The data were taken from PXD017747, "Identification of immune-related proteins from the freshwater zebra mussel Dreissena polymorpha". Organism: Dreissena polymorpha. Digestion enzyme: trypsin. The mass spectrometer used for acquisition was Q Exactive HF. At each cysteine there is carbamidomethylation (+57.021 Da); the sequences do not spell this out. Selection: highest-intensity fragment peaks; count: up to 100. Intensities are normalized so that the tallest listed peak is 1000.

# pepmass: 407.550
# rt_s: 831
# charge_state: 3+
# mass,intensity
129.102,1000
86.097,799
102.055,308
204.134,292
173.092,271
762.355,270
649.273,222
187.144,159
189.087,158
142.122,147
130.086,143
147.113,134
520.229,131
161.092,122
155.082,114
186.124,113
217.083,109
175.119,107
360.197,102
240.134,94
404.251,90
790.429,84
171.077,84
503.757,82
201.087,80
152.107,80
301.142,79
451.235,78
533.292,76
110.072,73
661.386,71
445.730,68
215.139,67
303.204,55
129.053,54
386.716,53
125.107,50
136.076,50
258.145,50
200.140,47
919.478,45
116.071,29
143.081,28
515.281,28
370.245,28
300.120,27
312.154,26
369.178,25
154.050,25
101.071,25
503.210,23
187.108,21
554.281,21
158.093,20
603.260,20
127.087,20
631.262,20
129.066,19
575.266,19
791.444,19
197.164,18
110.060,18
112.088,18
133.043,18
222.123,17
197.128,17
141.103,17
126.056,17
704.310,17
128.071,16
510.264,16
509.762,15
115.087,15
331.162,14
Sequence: LTSEEKETVGK, 0.99
Modified residues: none
Elemental formula: C51H89N13O21
Calculated monoisotopic mass: 1219.6296 Da
Bonds covered: 10 of 10
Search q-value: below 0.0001
Species: Dreissena polymorpha
What each peak is: 129.102 [y1-H2O]; 86.097 [imm. L/I]; 102.055 [imm. E]; 204.134 [y2]; 187.144 [a2]; 130.086 [y1-NH3]; 147.113 [y1]; 186.124 [y2-H2O]; 404.251 [y4]; 790.429 [y7]; 503.757 [y9^2]; 152.107 [y3^2]; 451.235 [y8-H2O^2]; 533.292 [y5]; 661.386 [y6]; 215.139 [b2]; 303.204 [y3]; 386.716 [y7-H2O^2]; 258.145 [y5-H2O^2]; 919.478 [y8]; 515.281 [y5-H2O]; 187.108 [y2-NH3]; 554.281 [y10^2]; 197.128 [b2-H2O]
Likely interfering peptide: AEGAKLECGGAR/3 at m/z 406.87, with 175.119 [y1]; 201.087 [b2]; 360.197 [y4]; 520.229 [y5]; 649.273 [y6]; 762.355 [y7]